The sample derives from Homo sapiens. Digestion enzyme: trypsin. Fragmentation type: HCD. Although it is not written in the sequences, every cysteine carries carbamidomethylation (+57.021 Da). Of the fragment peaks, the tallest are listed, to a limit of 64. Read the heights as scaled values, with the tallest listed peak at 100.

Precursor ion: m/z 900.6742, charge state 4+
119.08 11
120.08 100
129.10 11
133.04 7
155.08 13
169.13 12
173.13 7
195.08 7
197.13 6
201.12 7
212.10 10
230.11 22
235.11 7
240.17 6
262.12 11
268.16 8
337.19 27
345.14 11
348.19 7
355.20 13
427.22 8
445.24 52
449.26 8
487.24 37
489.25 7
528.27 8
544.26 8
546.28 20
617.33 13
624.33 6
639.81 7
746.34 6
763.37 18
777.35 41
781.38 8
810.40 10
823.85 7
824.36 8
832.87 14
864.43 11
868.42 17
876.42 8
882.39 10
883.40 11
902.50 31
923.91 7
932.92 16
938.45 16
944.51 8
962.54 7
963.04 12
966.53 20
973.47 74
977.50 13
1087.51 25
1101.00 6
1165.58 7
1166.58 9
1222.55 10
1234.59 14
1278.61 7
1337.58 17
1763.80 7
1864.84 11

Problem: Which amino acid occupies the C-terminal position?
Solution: K, lysine.

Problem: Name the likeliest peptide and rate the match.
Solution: TQDSEGSFKLEDPTEVTPGLSFFNPVCATPNSK (99%)

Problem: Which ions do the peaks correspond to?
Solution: 348.19 y3 | 445.24 y4 | 546.28 y5 | 617.33 y6 | 777.35 y7 | 876.42 y8 | 973.47 y9 | 487.24 y9²⁺ | 1087.51 y10 | 544.26 y10²⁺ | 1234.59 y11 | 868.42 y16²⁺ | 230.11 b2 | 345.14 b3 | 1222.55 b11 | 1337.58 b12 | 832.87 b15²⁺ | 1763.80 b16 | 882.39 b16²⁺ | 1864.84 b17 | 932.92 b17²⁺ | 129.10 y1-H2O | 528.27 y5-H2O | 212.10 b2-H2O | 823.85 b15-H2O²⁺ | 824.36 b15-NH3²⁺ | 923.91 b17-H2O²⁺ | 1101.00 b21-H2O²⁺ | 155.08 internal-PG | 169.13 internal-PV-CO | 173.13 internal-VT-CO | 197.13 internal-PV | 201.12 internal-VT | 235.11 internal-SF | 262.12 internal-FN | 268.16 internal-PGL | 355.20 internal-VTPG | 120.08 imm. F | 133.04 imm. C(cam)

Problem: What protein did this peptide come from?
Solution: Chromosome-associated kinesin KIF4A (KIF4A, O95239), residues 1133 to 1165 (not unique: other genes encoding it, 1).

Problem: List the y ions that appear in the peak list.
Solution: y3, y4, y5, y6, y7, y8, y9, y10, y11 and y16.

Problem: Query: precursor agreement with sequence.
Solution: From the calculated m/z, 900.6766, an error of -2.7 ppm follows.